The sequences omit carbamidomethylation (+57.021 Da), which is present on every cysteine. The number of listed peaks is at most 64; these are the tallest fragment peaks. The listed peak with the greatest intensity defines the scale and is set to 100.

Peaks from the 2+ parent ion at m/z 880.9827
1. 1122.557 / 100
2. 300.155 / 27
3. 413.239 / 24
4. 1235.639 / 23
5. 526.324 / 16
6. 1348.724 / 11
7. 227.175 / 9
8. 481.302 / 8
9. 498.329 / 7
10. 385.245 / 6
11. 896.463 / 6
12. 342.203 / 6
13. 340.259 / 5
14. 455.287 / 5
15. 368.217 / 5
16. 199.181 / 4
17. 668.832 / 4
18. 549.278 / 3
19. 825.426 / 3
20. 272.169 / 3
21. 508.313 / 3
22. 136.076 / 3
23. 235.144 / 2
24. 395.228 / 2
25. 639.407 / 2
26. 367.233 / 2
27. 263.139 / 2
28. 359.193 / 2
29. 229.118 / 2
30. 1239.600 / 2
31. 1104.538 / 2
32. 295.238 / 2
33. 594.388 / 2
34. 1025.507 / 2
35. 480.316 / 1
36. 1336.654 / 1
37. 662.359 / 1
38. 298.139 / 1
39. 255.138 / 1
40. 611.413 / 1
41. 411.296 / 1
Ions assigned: y(2)+ +PR 272.169, y(5)+ +GGY 549.278, y(6)+ +L 662.359, y(7)+ +Y 825.426, y(8)+ +A 896.463, y(9)+ +E 1025.507, y(10)+ +P 1122.557, y(11)+ +L 1235.639, y(12)+ +L 1348.724, b(3)+ +ADL 300.155, b(4)+ +L 413.239, b(5)+ +L 526.324, b(6)+ +L 639.407, y(10)-H2O+ 1104.538, b(4)-H2O+ 395.228, b(5)-H2O+ 508.313, a(4)+ 385.245, a(5)+ 498.329, a(6)+ 611.413, int LL-CO 199.181, int LL 227.175, int DL 229.118, int PEA 298.139, int LLL 340.259, int DLL 342.203, int DLLL 455.287, imm Y 136.076
Peptide: ADLLLLPEAYLGGYPR
Certainty: firm
Mods: none
Molecular formula: C83H129N19O23
Error: -0.0 ppm
Matched intensity: 89%
Bonds covered: 10 of 15
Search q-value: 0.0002

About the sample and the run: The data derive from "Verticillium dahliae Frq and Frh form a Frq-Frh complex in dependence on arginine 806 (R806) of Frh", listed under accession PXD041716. This sample is of Verticillium dahliae JR2 origin. Experimental condition: strain: JR2; material: mycelium; medium: simulated xylem medium; time: 2 days; extract: GFP pull-down eluate. Digested with trypsin. Which instrument? Q Exactive HF. Note that fragments of known charge are reported as if singly charged.